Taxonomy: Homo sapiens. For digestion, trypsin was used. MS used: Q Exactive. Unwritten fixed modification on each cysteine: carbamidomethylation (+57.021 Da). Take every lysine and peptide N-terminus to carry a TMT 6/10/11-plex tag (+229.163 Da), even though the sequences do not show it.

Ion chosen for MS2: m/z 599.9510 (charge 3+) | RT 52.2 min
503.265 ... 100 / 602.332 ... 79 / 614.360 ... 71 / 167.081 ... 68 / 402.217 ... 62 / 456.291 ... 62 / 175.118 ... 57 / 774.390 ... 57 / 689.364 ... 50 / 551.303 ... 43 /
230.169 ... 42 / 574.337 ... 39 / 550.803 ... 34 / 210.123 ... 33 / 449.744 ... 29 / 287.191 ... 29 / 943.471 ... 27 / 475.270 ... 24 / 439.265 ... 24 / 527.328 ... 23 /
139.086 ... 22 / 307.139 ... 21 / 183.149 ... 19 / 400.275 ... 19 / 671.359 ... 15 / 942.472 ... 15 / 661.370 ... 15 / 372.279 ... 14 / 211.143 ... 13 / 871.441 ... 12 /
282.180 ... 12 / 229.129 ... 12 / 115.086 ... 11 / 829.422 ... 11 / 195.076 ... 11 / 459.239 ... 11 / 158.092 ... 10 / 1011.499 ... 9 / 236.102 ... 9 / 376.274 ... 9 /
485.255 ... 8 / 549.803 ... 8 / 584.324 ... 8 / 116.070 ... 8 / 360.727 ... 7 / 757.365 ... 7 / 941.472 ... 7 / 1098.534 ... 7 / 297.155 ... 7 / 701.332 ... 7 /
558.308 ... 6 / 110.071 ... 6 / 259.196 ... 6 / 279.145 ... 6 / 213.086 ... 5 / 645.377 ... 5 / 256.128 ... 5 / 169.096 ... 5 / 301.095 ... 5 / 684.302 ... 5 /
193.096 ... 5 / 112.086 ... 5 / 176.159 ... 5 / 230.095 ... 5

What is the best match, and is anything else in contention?
GDTVSAS(+79.97)PCSAPLAR
P(correct): 99%

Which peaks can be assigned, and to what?
y1 at 175.118, y4 at 456.291, y5 at 527.328, y6 at 614.360, y7 at 774.390, y8 at 871.441, b1 at 287.191, b2 at 402.217, b3 at 503.265, b4 at 602.332, b5 at 689.364, y1-NH3 at 158.092, y2-NH3 at 229.129, y4-NH3 at 439.265, y7-NH3 at 757.365, y10-H3PO4 at 1011.499, y11-H3PO4 at 1098.534, b3-H2O at 485.255, b4-H2O at 584.324, b5-H2O at 671.359, b7-H3PO4 at 829.422, a1 at 259.196, a3 at 475.270, a4 at 574.337, a5 at 661.370, int. AP at 169.096, int. PL-CO at 183.149, int. PL at 211.143, int. SAP at 256.128, int. APL at 282.180, Imm-R-NH3 at 112.086, cleaved tag at 230.169

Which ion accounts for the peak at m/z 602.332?
Assignment for m/z 602.332: b4, i.e. the first 4 residues (GDTV), charge 1+.

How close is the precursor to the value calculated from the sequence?
Calculated m/z 599.9516 implies an error of -1.1 ppm.

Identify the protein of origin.
Superkiller complex protein 2 (SKIC2, Q15477), residues 239 to 253.

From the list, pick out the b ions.
b1, b2, b3, b4 and b5.